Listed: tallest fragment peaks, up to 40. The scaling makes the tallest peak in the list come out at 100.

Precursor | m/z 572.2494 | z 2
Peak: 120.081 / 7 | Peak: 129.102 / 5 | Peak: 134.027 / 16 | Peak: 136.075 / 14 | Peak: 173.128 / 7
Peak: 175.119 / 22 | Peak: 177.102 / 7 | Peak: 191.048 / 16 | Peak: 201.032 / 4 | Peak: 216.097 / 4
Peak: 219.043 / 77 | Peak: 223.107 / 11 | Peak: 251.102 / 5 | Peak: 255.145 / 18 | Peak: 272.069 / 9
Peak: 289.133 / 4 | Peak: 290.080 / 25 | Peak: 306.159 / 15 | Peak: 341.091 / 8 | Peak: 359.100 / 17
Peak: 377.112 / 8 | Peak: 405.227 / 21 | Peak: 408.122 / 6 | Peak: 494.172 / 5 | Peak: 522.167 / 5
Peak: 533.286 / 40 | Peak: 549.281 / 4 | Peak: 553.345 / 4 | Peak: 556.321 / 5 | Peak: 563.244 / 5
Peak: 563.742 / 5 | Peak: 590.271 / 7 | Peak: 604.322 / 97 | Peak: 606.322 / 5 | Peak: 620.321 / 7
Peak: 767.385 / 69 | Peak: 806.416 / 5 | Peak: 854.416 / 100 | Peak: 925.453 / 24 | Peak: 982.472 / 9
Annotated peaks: 175.12 = y1 +R, 306.16 = y2 +M, 405.23 = y3 +V, 533.29 = y4 +Q, 604.32 = y5 +A, 767.39 = y6 +Y, 854.42 = y7 +S, 925.45 = y8 +A, 982.47 = y9 +G, 289.13 = y2-NH3, 563.24 = p-NH3++, 216.10 = int. GAS, 223.11 = int. SY-CO, 251.10 = int. SY, 136.08 = Imm-Y, 563.74 = p-NH3++ isotope
Sequence: C(cam)GASYAQVMR picked at isotope +1
How sure: 0.90
Chemical formula: C46H75N15O15S2; Calculated mass: 1141.5008 Da; Bond coverage: 9 of 9; Source protein: Thioredoxin reductase 2, mitochondrial (TXNRD2, Q9NNW7); Measured neutral mass: 1142.484 Da (M+1 peak)

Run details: Sample from Homo sapiens. Enzymatic digestion was performed using trypsin. Acquired with HCD fragmentation.